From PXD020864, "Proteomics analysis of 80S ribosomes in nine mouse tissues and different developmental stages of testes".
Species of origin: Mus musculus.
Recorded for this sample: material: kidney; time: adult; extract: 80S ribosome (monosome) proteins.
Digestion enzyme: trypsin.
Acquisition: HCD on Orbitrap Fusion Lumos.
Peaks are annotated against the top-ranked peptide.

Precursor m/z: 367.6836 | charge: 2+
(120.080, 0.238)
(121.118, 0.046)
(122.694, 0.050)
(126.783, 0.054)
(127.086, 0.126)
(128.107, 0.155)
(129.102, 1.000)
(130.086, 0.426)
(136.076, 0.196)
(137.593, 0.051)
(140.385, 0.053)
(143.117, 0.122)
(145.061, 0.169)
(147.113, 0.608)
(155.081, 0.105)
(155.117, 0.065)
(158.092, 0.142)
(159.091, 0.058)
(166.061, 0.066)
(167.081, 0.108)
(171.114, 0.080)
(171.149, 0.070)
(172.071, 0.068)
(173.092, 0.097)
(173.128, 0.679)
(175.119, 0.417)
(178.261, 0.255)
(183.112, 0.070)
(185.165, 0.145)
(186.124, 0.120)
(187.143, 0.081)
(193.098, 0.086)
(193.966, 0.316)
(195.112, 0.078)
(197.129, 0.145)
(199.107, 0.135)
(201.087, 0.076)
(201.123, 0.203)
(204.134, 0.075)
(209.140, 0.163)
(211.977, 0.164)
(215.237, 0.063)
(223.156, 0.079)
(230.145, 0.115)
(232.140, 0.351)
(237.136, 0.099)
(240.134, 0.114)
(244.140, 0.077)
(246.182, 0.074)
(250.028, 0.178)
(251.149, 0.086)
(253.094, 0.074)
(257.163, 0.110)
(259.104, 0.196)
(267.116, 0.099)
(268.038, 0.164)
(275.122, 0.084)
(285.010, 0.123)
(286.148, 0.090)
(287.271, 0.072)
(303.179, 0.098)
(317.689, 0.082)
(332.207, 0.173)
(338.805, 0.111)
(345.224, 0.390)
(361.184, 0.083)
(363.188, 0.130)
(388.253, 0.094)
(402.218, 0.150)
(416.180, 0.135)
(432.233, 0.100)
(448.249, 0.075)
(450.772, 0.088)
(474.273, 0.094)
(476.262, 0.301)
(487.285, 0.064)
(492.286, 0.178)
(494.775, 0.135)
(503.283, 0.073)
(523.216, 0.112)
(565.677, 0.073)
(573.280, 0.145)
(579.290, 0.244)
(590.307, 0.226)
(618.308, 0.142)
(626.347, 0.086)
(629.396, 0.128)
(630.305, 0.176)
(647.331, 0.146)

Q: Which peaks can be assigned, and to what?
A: 175.12 = y1 +R, 232.14 = y2 +G, 345.22 = y3 +L, 476.26 = y4 +M, 590.31 = y5 +N, 647.33 = y6 +G, 145.06 = b2 +SG, 259.10 = b3 +N, 158.09 = y1-NH3, 573.28 = y5-NH3, 630.31 = y6-NH3

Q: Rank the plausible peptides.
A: SGNMLGR
Est. probability: 99%

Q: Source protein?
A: WD repeat and FYVE domain-containing protein 1 (Wdfy1, E9Q4P1), residues 145 to 151.

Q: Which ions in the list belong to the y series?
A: y1, y2, y3, y4, y5 and y6.

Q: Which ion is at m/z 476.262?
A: m/z 476.262 represents y4, namely the last 4 residues (MLGR), charge 1+.

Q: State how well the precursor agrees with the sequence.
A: Computed m/z 367.6843, giving -2.0 ppm error.